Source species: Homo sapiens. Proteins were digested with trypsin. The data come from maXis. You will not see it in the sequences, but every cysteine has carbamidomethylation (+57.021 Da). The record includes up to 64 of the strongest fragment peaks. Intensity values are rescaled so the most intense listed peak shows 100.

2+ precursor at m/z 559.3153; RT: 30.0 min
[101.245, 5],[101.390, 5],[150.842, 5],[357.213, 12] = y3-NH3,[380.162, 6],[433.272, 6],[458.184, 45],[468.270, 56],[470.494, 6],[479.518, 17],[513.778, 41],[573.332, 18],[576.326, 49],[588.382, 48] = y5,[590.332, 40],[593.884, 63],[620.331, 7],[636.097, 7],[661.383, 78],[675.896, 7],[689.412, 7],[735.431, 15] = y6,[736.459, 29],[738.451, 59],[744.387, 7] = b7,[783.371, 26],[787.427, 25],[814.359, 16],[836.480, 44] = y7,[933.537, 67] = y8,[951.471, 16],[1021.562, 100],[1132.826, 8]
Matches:
1) PSPTFLTQVK (very high, 99%)
Modified residues: none | Chemical formula: C52H84N12O15 | Mass error: -1.7 ppm | Bonds covered: 5 of 9 | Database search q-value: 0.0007 | Organism: Homo sapiens | Neutral mass: 1116.616 Da | Specificity: one end was not made by the enzyme